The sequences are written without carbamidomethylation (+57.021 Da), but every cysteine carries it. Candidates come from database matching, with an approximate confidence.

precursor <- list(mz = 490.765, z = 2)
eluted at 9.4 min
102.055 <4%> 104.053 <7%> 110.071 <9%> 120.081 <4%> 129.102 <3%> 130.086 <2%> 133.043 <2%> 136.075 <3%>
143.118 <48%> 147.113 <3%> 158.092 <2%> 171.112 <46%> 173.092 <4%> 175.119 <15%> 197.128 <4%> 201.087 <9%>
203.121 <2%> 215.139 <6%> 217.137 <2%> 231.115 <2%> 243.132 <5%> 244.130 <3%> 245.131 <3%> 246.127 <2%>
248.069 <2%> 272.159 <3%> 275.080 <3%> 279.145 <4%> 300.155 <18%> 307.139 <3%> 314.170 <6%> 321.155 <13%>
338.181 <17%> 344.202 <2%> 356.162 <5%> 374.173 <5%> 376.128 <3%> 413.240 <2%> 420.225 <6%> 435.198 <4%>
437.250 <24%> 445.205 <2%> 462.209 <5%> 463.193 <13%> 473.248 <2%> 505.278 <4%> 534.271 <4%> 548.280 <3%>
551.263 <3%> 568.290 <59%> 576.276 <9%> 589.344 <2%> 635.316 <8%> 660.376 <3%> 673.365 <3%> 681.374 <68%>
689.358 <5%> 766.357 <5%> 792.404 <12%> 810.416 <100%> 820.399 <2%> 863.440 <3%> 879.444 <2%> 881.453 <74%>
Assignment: VAELMVYR
Probability correct: 99%
Mods: none
Calculated mass: 979.5161 Da
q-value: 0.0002
Neutral mass: 979.515 Da
Residues whose order the peaks leave open: none
Assigned peaks:
102.055,immonium E
104.053,immonium M
136.075,immonium Y
143.118,a2
158.092,y1-NH3
171.112,b2
173.092,internal AE-CO
175.119,y1
201.087,internal AE
203.121,internal MV-CO
215.139,internal EL-CO
217.137,internal LM-CO
231.115,internal MV
243.132,internal EL
245.131,internal LM
272.159,a3
300.155,b3
314.170,internal AEL
321.155,y2-NH3
338.181,y2
344.202,internal LMV
356.162,internal ELM-H2O
374.173,internal ELM
413.240,b4
420.225,y3-NH3
437.250,y3
551.263,y4-NH3
568.290,y4
681.374,y5
792.404,y6-H2O
810.416,y6
863.440,y7-H2O
881.453,y7

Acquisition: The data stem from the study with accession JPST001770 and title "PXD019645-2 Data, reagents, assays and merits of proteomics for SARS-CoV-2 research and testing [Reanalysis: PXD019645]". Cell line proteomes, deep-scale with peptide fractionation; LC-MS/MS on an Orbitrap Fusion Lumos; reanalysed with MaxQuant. Digestion enzyme: trypsin. Instrument = Orbitrap Fusion Lumos.